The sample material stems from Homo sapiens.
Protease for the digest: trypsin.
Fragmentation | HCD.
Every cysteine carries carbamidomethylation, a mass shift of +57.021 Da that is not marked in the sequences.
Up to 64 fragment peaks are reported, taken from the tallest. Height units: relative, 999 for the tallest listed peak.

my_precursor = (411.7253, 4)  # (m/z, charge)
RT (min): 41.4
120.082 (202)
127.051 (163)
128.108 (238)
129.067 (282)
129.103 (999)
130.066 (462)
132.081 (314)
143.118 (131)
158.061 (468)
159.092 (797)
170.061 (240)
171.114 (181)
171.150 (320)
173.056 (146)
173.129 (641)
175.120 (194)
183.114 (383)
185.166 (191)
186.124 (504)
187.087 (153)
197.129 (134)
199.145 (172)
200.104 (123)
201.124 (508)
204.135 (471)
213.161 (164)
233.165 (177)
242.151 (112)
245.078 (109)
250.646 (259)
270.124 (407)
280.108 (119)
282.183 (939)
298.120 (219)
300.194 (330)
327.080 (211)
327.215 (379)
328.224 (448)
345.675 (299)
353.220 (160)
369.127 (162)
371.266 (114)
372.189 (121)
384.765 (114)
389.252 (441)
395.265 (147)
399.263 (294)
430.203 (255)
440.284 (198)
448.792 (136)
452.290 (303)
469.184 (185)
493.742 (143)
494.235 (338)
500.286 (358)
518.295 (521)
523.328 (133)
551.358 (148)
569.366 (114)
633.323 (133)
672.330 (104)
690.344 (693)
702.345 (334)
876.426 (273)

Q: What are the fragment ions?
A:
* 204.135 = y2 +GK
* 389.252 = y4 +GK
* 518.295 = y5 +E
* 633.323 = y6 +D
* 690.344 = y7 +G
* 345.675 = y7 2+
* 876.426 = y8 +W
* 201.124 = b2 +VT
* 300.194 = b3 +V
* 399.263 = b4 +V
* 569.366 = b6 +LG
* 129.103 = y1-H2O
* 186.124 = y2-H2O
* 500.286 = y5-H2O
* 250.646 = y5-H2O 2+
* 672.330 = y7-H2O
* 430.203 = y8-NH3 2+
* 493.742 = y9-H2O 2+
* 494.235 = y9-NH3 2+
* 183.114 = b2-H2O
* 282.183 = b3-H2O
* 551.358 = b6-H2O
* 173.129 = a2
* 371.266 = a4
* 129.067 = internal GA
* 143.118 = internal LG-CO
* 171.114 = internal LG
* 171.150 = internal VV-CO
* 173.056 = internal GD
* 185.166 = internal VL-CO
* 199.145 = internal VV
* 200.104 = internal AQ
* 213.161 = internal VL
* 242.151 = internal LGA
* 245.078 = internal DE
* 372.189 = internal EGKG
* 159.092 = Imm-W

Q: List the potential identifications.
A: VTVVLGAQWGDEGKGK
Confidence: confident
Close rivals: n/a

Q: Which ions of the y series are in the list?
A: y2, y4, y5, y6, y7 and y8.

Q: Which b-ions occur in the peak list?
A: b2, b3, b4 and b6.

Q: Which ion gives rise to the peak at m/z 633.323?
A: At m/z 633.323: y6, corresponding to the last 6 residues (DEGKGK), charge 1+.

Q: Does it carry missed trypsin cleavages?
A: It contains 1, located after K14.